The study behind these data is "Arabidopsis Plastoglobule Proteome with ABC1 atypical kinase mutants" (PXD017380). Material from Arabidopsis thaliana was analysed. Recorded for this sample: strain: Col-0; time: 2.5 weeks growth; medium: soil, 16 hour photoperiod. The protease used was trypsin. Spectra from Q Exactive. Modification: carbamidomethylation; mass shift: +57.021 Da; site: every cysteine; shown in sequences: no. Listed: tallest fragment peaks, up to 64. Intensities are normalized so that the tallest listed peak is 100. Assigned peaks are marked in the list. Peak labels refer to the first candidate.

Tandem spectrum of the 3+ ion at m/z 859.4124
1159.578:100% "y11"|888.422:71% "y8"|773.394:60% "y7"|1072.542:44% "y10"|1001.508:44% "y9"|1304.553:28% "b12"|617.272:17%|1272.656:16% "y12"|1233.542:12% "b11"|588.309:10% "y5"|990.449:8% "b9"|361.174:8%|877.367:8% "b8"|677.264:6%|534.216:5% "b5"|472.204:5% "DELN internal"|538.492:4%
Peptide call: VTMSDVDELNEAISALDGQNLEGR
P(correct): 0.90
Alternative assignments: -
Modifications: none
Mass error: +3.2 ppm
Intensity explained: 92%
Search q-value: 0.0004
Measured neutral mass: 2575.215 Da
Order not shown by the fragments: V1-D5, V6-E8, N10-E11, G18-Q19, N20-R24